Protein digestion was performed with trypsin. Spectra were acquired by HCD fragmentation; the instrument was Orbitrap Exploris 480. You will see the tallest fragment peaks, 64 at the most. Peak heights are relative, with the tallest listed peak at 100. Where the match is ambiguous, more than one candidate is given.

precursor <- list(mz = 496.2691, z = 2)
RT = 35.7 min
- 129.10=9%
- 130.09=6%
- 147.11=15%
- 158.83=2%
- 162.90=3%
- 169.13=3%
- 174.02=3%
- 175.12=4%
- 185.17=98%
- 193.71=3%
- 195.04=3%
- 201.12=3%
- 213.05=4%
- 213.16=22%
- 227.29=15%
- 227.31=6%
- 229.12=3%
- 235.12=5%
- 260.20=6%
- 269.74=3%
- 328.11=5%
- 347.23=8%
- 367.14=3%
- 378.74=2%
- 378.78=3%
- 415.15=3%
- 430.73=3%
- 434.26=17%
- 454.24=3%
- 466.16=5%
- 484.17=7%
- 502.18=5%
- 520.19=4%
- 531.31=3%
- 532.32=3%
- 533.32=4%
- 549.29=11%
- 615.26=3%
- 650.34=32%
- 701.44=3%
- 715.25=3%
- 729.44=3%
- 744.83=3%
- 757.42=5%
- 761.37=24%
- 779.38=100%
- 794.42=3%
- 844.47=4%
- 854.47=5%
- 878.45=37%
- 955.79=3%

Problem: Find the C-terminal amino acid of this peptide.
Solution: K (lysine).

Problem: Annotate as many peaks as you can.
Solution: y1 147.11; y2 260.20; y3 347.23; y4 434.26; y5 549.29; y6 650.34; y7 779.38; y8 878.45; b2 213.16; y1-18 129.10; y1-17 130.09; y7-18 761.37; y8-18(2+) 430.73; a2 185.17; internal SL 201.12; internal VE 229.12

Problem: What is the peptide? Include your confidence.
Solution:
#1 IVETDSSLK | firm

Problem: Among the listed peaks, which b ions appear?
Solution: b2.

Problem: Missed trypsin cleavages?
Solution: Count: 0.

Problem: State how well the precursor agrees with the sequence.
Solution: m/z calculated: 496.2689. Resulting error: +0.3 ppm.